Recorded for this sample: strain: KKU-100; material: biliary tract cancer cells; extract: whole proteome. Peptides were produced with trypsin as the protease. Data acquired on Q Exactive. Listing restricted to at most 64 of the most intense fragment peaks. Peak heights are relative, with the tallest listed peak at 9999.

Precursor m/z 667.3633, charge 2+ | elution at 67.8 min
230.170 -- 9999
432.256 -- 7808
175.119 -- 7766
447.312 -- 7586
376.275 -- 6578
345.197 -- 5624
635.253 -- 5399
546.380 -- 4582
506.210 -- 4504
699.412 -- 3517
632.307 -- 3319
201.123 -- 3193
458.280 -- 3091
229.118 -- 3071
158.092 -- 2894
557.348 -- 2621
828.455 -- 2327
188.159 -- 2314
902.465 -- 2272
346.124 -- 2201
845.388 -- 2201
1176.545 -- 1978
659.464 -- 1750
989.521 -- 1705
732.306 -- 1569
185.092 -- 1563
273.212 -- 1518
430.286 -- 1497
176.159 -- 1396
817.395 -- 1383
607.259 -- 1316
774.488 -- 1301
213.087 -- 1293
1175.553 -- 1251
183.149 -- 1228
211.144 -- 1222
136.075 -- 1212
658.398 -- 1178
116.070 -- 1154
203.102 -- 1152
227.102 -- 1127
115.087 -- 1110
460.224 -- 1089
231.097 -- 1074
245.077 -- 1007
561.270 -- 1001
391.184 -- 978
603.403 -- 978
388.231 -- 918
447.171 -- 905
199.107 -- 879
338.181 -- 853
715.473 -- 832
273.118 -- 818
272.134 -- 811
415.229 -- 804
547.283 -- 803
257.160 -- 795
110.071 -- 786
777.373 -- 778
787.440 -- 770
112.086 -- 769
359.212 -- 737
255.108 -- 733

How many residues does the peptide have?
10 residues long.

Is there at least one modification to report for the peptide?
Yes. Modification list: a TMT 6/10/11-plex tag on the N-terminus.

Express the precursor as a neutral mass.
Taking the proton mass 1.00728 off the m/z and then multiplying by 2 gives 1332.712 Da.

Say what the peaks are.
y1 (175.119), y4 (432.256), y5 (547.283), y7 (777.373), y9 (989.521), b1 (345.197), b2 (458.280), b3 (557.348), b4 (658.398), b5 (787.440), b6 (902.465), y1-17 (158.092), y2-17 (257.160), y4-17 (415.229), a2 (430.286), TED internal (346.124), TEDT internal (447.171), immonium R-17 (112.086), whole tag (230.170)

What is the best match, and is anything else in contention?
[+229.1629]-DLVTEDTGVR - confident, 99%

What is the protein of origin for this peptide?
Nucleolar GTP-binding protein 2 (GNL2, Q13823), residues 181 to 190.